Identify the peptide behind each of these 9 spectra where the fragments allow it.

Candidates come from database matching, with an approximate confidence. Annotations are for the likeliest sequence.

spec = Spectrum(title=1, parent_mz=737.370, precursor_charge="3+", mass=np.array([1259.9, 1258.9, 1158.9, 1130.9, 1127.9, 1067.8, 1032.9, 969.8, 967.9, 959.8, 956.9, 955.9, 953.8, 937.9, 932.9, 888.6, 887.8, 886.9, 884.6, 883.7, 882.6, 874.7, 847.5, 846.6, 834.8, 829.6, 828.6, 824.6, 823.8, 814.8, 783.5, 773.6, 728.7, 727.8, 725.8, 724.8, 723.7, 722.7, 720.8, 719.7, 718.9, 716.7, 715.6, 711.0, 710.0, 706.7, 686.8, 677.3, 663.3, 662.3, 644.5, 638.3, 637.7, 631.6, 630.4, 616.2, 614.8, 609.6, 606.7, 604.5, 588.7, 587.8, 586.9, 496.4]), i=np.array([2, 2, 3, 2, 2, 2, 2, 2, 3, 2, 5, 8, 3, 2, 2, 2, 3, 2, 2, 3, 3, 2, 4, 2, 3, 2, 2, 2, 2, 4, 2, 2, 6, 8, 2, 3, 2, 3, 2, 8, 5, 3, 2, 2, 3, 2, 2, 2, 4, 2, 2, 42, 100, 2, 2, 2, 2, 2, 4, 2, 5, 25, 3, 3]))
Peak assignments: no assignments
Shortlist:
- FRPFEEYIADTVHSLQEK selected as M+1	weak, 40%
- RFFPYYSFNVLGGLDTEGK	very weak, 5%
The evidence is split between these peptides.

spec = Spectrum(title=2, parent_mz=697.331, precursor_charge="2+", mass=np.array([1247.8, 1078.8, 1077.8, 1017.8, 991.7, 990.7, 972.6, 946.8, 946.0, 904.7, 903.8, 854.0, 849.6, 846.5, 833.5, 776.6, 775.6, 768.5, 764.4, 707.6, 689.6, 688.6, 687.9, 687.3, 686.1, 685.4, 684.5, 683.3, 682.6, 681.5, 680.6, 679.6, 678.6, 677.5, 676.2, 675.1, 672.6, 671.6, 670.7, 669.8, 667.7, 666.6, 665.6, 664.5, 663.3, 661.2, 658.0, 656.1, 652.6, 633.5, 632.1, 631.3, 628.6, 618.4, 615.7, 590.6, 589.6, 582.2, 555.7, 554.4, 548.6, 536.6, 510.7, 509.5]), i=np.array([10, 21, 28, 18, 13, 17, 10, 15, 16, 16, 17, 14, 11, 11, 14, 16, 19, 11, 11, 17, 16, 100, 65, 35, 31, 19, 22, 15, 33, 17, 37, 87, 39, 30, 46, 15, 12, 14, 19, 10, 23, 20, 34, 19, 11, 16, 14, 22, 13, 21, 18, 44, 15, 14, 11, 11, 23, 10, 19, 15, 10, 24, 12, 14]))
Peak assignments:
mz,ion
589.6,y5
775.6,y7 +GE
846.5,y8 +A
903.8,y9 +G
990.7,y10 +S
1077.8,y11 +S
618.4,b7
687.9,prec-H2O 2+
590.6,y5 isotope
991.7,y10 isotope
1078.8,y11 isotope
Shortlist:
- DTVSSGAGEEEALK selected as M+1	moderate, 65%

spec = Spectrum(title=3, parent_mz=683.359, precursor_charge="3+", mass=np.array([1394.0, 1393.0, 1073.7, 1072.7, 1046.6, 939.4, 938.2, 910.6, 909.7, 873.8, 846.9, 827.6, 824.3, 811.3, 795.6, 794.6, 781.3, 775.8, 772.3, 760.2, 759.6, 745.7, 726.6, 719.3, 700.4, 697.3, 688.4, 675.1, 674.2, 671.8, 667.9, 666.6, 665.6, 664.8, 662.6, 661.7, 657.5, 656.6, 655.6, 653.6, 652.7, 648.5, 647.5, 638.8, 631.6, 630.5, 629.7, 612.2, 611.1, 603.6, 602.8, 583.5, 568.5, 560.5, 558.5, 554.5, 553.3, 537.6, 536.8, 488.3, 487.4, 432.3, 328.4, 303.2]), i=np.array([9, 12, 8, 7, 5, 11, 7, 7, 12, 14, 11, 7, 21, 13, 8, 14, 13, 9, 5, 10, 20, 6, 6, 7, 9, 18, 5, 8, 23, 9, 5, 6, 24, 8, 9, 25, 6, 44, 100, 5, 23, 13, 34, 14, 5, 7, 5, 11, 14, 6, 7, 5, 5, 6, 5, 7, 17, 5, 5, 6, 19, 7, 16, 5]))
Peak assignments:
mz,ion
487.4,y5
558.5,y6 +A
655.6,y7 +P
726.6,y8 +A
827.6,y9 +T
719.3,y14 2+
775.8,y15 2+ +I
811.3,y16 2+ +A
846.9,y17 2+ +A
939.4,y19 2+ +NA
611.1,b12 2+
661.7,b13 2+ +T
1393.0,b14 +A
697.3,b14 2+
745.7,b15 2+ +P
781.3,b16 2+ +A
1073.7,b11-H2O
537.6,b11-H2O 2+
652.7,b13-H2O 2+
583.5,a7
328.4,y7 2+ or a4
488.3,y5 isotope
656.6,y7 isotope
1394.0,b14 isotope
Shortlist:
- VANAAAIITHEETAPAPGTGR selected as M+1	strong, 85%
- VAN[+0.9840]AAAIITHEETAPAPGTGR	very weak, 10%
Deamidation and a 13C precursor both add about 1 Da.
Monoisotopic mass: 2046.0494 Da

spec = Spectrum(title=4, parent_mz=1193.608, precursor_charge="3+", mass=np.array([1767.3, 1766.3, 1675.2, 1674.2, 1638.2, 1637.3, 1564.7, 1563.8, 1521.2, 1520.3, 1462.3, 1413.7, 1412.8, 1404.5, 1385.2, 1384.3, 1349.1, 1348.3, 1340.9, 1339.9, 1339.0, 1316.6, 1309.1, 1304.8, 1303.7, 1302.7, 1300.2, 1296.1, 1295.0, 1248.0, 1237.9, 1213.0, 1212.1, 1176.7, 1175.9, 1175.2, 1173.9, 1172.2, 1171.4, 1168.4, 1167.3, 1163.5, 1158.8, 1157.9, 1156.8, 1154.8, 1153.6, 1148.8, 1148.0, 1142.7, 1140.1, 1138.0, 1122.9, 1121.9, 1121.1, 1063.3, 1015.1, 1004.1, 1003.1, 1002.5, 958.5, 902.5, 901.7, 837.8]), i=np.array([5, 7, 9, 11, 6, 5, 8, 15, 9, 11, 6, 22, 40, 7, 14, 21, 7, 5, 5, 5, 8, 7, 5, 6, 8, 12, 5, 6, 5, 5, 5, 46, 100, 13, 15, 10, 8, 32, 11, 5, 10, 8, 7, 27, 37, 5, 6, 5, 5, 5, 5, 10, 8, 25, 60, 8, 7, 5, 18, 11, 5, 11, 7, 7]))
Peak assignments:
mz,ion
902.5,y17 2+
958.5,y18 2+ +L
1015.1,y19 2+ +I
1384.3,y26 2+
1412.8,y27 2+ +G
1520.3,y29 2+ +SQ
1563.8,y30 2+ +S
1637.3,y31 2+ +F
1121.1,y21 2+ or y32 3+
Shortlist:
- M[+15.9949]ASFSSQGPNTLTPDILKPDITGPGMN[+0.9840]ILAAFTR	weak, 55%

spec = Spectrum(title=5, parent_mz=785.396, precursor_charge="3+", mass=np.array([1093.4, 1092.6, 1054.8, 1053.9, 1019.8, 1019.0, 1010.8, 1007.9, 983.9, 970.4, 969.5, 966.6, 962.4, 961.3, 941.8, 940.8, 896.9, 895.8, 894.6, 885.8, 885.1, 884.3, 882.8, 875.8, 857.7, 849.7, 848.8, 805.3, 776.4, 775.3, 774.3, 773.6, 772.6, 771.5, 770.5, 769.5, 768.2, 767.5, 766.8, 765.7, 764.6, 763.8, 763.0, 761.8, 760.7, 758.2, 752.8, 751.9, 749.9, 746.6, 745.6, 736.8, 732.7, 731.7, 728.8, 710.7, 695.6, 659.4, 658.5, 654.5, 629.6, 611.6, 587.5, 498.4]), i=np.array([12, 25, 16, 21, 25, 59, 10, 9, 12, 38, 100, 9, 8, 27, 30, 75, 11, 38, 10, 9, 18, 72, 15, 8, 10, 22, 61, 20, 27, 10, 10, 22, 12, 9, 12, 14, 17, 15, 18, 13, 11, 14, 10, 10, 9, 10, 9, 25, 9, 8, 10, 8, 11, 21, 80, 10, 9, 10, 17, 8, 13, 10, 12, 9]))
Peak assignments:
mz,ion
848.8,y15 2+
884.3,y16 2+ +A
940.8,y17 2+ +L
969.5,y18 2+ +G
1019.0,y19 2+ +V
728.8,y20 3+ +M[+15.9949]
658.5,b7
749.9,b15 2+
659.4,b7 isotope
Shortlist:
- AVM[+15.9949]VGLASFGTTAEFDMVHVVR selected as M+1	moderate, 65%

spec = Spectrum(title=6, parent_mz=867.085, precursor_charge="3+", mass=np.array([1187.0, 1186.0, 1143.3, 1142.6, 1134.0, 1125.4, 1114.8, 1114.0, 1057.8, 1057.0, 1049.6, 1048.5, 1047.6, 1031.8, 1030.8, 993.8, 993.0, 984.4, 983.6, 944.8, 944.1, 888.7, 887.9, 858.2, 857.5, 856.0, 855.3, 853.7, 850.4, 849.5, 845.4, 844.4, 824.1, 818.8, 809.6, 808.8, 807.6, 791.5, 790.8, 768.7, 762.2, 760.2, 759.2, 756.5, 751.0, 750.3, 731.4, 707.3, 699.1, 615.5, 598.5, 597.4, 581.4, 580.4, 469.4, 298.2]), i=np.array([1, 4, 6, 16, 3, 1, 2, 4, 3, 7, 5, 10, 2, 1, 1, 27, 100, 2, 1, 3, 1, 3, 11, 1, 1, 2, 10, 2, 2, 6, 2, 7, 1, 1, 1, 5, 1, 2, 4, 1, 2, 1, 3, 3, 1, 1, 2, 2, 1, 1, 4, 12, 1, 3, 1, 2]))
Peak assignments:
mz,ion
759.2,y12 2+
887.9,y15 2+ +SAV
993.0,y17 2+ +PL
597.4,b5-H2O
849.5,b15-H2O 2+
598.5,b5-H2O isotope
Shortlist:
- EWGNQPLSAVDEEIFDLIEHEK selected as M+1	strong, 95%
Monoisotopic mass: 2597.2286 Da

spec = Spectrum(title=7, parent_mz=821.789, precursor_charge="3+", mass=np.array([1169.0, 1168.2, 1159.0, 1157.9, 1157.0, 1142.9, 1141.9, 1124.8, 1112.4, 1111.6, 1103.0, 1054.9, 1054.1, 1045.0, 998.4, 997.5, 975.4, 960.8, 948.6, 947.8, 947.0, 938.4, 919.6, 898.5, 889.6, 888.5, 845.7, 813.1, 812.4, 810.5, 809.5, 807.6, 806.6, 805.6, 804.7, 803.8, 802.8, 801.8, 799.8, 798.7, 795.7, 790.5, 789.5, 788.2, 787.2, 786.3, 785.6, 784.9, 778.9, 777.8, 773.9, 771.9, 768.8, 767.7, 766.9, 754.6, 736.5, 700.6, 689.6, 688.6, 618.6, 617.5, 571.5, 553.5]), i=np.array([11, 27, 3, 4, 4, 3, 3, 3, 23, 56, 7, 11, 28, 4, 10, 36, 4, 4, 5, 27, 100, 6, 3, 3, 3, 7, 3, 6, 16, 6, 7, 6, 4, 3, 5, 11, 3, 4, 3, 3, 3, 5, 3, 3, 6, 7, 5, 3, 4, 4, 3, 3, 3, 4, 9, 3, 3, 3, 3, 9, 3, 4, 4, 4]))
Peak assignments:
mz,ion
688.6,y7
947.0,y18 2+
997.5,y19 2+ +T
1054.1,y20 2+ +L
1111.6,y21 2+ +D
1168.2,y22 2+ +I
766.9,b14 2+
689.6,y7 isotope
Shortlist:
- KIDLTPAQDALRPLQDAANSVAR	strong, 90%
Monoisotopic mass: 2462.3241 Da

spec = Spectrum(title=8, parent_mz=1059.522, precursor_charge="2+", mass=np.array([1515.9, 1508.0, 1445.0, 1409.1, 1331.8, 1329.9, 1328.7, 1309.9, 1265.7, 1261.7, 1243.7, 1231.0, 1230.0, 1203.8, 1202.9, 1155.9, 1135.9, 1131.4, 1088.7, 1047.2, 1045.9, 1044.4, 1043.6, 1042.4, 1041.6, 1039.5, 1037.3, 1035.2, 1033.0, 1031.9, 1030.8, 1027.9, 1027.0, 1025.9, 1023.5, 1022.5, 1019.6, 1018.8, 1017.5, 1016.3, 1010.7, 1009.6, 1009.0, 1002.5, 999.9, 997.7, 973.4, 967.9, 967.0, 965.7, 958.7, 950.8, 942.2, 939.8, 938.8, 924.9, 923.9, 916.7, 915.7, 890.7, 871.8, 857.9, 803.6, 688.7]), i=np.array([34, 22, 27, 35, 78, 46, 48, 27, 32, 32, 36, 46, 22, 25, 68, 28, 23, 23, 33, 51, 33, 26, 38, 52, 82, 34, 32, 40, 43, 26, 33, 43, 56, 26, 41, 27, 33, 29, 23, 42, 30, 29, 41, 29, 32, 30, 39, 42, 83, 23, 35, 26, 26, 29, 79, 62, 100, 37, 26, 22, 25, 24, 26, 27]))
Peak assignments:
mz,ion
688.7,y6
803.6,y7 +D
1088.7,y10 +GDL
1331.8,y12 +EN
1445.0,y13 +I
1515.9,y14 +A
1030.8,b9
916.7,y8 or b8
1202.9,y11 or b11
1031.9,b9 isotope
Shortlist:
- PYLTQAIENGDLDGIVDER	strong, 90%
Monoisotopic mass: 2117.0277 Da

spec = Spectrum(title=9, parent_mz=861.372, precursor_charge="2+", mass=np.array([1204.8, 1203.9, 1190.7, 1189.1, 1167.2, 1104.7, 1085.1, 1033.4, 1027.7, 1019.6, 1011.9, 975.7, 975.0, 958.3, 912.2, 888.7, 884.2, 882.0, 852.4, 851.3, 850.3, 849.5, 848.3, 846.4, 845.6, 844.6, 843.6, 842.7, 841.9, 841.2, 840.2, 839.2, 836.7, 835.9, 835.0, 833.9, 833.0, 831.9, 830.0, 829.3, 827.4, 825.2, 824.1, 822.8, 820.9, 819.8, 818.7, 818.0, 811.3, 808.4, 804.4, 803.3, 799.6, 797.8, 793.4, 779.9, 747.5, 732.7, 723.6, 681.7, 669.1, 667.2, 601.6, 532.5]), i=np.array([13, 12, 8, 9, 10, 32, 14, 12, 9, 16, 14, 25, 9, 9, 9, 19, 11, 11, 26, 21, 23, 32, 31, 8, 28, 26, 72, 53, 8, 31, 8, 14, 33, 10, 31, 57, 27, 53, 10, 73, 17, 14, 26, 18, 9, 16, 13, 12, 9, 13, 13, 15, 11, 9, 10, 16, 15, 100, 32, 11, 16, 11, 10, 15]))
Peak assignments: no assignments
Shortlist: no reliable match

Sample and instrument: The sample is from Selaginella moellendorffii. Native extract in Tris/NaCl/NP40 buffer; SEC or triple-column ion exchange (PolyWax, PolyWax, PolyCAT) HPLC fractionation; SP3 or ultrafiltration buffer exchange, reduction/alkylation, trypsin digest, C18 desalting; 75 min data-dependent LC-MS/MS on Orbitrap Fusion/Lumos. Proteolysis: trypsin. Analysis was carried out on Orbitrap Fusion Lumos. The fragment scans are low resolution (about ±0.5 m/z).